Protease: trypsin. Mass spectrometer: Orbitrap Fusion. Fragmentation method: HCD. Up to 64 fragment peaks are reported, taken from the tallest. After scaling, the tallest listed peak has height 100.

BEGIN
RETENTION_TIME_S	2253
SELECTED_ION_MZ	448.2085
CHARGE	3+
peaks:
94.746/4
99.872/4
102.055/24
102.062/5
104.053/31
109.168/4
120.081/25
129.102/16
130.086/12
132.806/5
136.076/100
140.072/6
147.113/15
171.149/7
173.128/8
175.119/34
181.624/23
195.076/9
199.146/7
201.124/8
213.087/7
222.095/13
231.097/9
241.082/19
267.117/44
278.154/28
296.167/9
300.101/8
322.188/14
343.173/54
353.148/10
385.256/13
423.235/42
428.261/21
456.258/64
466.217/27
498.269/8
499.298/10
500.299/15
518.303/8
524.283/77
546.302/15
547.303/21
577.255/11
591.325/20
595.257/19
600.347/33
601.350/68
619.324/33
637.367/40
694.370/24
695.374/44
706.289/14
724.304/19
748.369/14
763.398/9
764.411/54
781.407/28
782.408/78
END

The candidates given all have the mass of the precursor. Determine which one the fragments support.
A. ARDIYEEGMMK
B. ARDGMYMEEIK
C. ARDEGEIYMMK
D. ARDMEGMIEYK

Option A. b and y ion matches: 9 for A, 2 for B, 3 for C and 2 for D.

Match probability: 0.99
Labelled peaks: 102.055: imm E | 104.053: imm M | 129.102: y1-18 | 130.086: y1-17 | 136.076: imm Y | 147.113: y1 | 278.154: y2 | 343.173: b3 | 428.261: a4 | 456.258: b4 | 466.217: y4 | 577.255: y5-18 | 591.325: a5 | 595.257: y5 | 619.324: b5 | 706.289: y6-18 | 724.304: y6 | 748.369: b6